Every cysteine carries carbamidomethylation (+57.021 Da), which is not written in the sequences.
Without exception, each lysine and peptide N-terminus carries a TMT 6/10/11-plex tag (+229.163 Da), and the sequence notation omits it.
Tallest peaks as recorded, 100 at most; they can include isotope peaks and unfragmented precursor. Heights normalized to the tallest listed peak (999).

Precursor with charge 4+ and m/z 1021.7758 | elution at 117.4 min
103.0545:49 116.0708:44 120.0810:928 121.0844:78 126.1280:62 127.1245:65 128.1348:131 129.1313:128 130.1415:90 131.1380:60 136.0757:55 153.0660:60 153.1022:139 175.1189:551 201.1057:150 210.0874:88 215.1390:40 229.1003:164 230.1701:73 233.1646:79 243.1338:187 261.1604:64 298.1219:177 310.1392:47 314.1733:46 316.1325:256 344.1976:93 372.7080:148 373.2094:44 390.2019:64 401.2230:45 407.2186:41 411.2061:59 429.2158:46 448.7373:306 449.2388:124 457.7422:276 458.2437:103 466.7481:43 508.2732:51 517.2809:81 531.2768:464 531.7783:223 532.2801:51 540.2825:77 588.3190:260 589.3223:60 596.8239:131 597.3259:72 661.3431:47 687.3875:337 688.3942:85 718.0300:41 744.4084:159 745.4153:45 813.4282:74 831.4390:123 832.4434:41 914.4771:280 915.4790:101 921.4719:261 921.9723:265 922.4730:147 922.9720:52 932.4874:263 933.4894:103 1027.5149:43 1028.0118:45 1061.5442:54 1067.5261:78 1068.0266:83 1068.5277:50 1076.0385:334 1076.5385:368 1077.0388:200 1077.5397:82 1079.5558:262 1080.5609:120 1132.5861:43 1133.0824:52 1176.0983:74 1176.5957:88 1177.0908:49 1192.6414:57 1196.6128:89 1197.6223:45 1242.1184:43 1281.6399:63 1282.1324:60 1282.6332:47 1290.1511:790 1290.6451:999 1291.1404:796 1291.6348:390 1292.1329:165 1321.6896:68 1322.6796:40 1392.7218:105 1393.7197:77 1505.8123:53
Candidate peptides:
- GTEAVGSTFLEAIPMSLPPDVEFNRPFLCILYDR | 99%
Mods: only the fixed ones; Monoisotopic mass: 4083.0689 Da; Precursor mass error: +1.3 ppm; Share of listed intensity explained: 81%; Bonds covered: 18 of 33; Protein match: Alpha-1-antiproteinase (SERPINA1, P34955); Taxon: Bos taurus; Neutral mass: 4083.074 Da; Residues whose order the peaks leave open: G1-E3, P14-M15, P19-D20, V21-R25, P26-D33
Peaks accounted for: 120.0810: imm(F) | 121.0844: imm(F) M+1 | 126.1280: reporter | 127.1245: reporter | 128.1348: reporter | 129.1313: reporter | 130.1415: reporter | 131.1380: reporter | 136.0757: imm(Y) | 175.1189: y1 | 201.1057: internal PM-CO | 215.1390: internal LE-CO | 229.1003: internal PM | 230.1701: cleaved tag | 233.1646: internal FL-CO | 243.1338: internal LE | 261.1604: internal FL | 298.1219: internal PMS-H2O | 310.1392: internal PPD | 314.1733: internal LEA | 316.1325: internal PMS | 390.2019: internal FLE | 411.2061: y6-H2O++ | 429.2158: internal IPMS | 449.2388: internal STFL | 517.2809: b3 | 588.3190: b4 | 589.3223: b4 M+1 | 687.3875: b5 | 688.3942: b5 M+1 | 744.4084: b6 | 745.4153: b6 M+1 | 813.4282: b7-H2O | 831.4390: b7 | 832.4434: b7 M+1 | 914.4771: b8-H2O | 915.4790: b8-H2O M+1 | 921.4719: y14++ | 921.9723: y14++ M+1 | 922.4730: y14++ M+2 | 922.9720: y14++ M+3 | 932.4874: b8 | 933.4894: b8 M+1 | 1027.5149: y16++ | 1028.0118: y16++ M+1 | 1061.5442: b9-H2O | 1067.5261: y17-NH3++ | 1068.0266: y17-NH3++ M+1 | 1068.5277: y17-NH3++ M+2 | 1076.0385: y17++ | 1076.5385: y17++ M+1 | 1077.0388: y17++ M+2 | 1077.5397: y17++ M+3 | 1079.5558: b9 | 1080.5609: b9 M+1 | 1132.5861: y18++ | 1133.0824: y18++ M+1 | 1176.0983: y19++ | 1176.5957: y19++ M+1 | 1177.0908: y19++ M+2 | 1192.6414: b10 | 1196.6128: y9 | 1197.6223: y9 M+1 | 1281.6399: y21-NH3++ | 1282.1324: y21-NH3++ M+1 | 1282.6332: y21-NH3++ M+2 | 1290.1511: y21++ | 1290.6451: y21++ M+1 | 1291.1404: y21++ M+2 | 1291.6348: y21++ M+3 | 1321.6896: b11 | 1392.7218: b12 | 1393.7197: b12 M+1 | 1505.8123: b13

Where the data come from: The sample was taken from Bos taurus. Conditions of this sample: material: serum. Digestion protease: trypsin. Acquisition instrument: Q Exactive.